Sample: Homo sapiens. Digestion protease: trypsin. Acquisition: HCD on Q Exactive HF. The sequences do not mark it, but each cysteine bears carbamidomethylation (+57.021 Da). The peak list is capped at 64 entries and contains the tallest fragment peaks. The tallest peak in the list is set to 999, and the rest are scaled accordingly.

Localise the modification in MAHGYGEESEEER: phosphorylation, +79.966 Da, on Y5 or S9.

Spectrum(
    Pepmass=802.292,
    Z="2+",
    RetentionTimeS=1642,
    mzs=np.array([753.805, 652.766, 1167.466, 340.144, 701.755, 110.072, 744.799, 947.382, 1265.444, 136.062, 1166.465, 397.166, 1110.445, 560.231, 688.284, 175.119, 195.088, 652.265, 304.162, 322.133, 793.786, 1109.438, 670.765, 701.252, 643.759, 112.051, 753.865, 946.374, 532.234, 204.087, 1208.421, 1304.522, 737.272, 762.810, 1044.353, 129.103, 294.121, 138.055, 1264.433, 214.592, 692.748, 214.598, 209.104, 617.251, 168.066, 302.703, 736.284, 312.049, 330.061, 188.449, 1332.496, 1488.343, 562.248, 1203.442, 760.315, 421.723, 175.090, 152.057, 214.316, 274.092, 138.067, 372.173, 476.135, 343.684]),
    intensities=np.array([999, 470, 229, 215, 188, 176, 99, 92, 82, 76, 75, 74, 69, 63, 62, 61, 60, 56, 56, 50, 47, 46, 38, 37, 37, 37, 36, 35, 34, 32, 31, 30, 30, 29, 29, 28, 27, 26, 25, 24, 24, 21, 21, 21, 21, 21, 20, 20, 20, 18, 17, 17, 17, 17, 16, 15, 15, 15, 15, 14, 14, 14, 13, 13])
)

Localized to S9: MAHGYGEES(ph)EEER. The site that agrees with b5 at 560.231, b6 at 617.251 and y8 at 1044.353 is S9 and not Y5.

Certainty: 0.99
Peak annotations: b3 at 340.144, H immonium at 110.072, y10-H3PO4 at 1166.465, b4 at 397.166, b5 at 560.231, y1 at 175.119, y11-H3PO4++ at 652.265, y2 at 304.162, b3-H2O at 322.133, y9-H3PO4 at 1109.438, y11++ at 701.252, y8-H3PO4 at 946.374, a5 at 532.234, y8 at 1044.353, y10 at 1264.433, b6 at 617.251, y4 at 562.248, y6-H3PO4 at 760.315, a2 at 175.090